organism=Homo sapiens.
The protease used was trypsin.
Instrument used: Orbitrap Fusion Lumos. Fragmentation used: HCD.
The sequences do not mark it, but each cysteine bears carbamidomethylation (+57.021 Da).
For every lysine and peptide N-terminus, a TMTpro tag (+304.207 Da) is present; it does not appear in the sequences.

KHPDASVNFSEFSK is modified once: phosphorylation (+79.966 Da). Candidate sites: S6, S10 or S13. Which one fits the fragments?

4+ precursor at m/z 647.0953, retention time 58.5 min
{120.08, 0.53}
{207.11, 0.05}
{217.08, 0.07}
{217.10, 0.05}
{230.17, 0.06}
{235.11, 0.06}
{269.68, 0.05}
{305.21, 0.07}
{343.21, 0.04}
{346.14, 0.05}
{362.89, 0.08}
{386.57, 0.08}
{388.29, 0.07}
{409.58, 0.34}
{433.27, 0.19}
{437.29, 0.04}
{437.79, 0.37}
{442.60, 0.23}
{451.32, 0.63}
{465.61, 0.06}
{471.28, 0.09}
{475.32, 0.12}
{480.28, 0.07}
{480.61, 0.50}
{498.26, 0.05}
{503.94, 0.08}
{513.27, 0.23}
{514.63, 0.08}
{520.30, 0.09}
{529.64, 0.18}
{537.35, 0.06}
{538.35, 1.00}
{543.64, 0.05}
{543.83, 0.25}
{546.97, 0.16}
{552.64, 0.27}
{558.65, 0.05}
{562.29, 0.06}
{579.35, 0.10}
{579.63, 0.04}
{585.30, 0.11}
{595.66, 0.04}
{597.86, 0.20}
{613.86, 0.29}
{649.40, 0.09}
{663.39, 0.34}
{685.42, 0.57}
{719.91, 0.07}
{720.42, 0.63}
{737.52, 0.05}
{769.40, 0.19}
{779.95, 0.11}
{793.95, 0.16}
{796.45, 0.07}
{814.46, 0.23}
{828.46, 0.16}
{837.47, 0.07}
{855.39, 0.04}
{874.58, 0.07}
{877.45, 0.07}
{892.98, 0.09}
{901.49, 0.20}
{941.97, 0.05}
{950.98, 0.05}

The modification is located at S6, i.e. KHPDAS[+79.9663]VNFSEFSK. With the modification on S6 there is a fit to b8+++ at 513.27, b8++ at 769.40 and y5 at 901.49; with it on S10 there is not. The modification must be on S6, not on S13, to fit y2 at 538.35, y3 at 685.42 and y4 at 814.46.

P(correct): 99%
What each peak is: 451.32 = y1; 538.35 = y2; 269.68 = y2++; 685.42 = y3; 343.21 = y3++; 814.46 = y4; 901.49 = y5; 737.52 = b1; 874.58 = b2; 437.79 = b2++; 543.83 = b4++; 362.89 = b4+++; 579.35 = b5++; 386.57 = b5+++; 769.40 = b8++; 513.27 = b8+++; 562.29 = b9+++; 950.98 = b11++; 796.45 = y4-H2O; 613.86 = b6-H3PO4++; 663.39 = b7-H3PO4++; 720.42 = b8-H3PO4++; 793.95 = b9-H3PO4++; 837.47 = b10-H3PO4++; 877.45 = b10-H2O++; 941.97 = b11-H2O++; 207.11 = internal-FS-CO; 217.08 = internal-SE; 217.10 = internal-FS-H2O; 235.11 = internal-FS; 120.08 = F immonium; 305.21 = intact tag